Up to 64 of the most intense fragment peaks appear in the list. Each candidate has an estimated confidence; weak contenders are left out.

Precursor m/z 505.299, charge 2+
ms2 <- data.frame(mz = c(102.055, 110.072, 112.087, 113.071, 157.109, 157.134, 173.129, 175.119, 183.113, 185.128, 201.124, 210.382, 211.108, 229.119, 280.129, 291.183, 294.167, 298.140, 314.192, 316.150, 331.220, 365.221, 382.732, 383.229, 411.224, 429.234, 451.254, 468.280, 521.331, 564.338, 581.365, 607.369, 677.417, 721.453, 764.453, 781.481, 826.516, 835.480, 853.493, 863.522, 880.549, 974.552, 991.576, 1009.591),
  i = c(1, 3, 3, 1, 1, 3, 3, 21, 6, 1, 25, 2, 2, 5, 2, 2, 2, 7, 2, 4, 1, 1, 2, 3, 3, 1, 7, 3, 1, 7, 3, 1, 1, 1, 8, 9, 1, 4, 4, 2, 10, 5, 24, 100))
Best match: EVSIIHRR
ID confidence: 99%
Other candidates: none in contention
Modified residues: none
Formula: C43H76N16O12
Share of listed intensity explained: 80%
Cleavages seen: 7 of 7
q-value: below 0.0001
Peaks accounted for: 102.055 a1, 110.072 Imm-H, 112.087 Imm-R-NH3, 157.109 y1-H2O, 175.119 y1, 201.124 a2, 211.108 b2-H2O, 229.119 b2, 291.183 y4++, 294.167 int. HR, 298.140 b3-H2O, 314.192 y2-NH3, 316.150 b3, 331.220 y2, 382.732 y6-NH3++, 411.224 b4-H2O, 429.234 b4, 451.254 y3-NH3, 468.280 y3, 564.338 y4-NH3, 581.365 y4, 677.417 y5-NH3, 764.453 y6-NH3, 781.481 y6, 835.480 b7, 863.522 y7-NH3, 880.549 y7, 1009.591 precursor

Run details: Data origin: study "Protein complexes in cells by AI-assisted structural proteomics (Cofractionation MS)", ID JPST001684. This sample is of Bacillus subtilis subsp. subtilis str. 168 origin. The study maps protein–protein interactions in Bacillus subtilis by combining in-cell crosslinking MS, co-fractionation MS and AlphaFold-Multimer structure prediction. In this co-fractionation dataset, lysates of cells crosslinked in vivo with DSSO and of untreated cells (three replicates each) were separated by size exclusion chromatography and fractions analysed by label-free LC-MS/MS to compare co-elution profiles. Experimental condition: strain: 168. For digestion, trypsin was used. MS instrument: Q Exactive.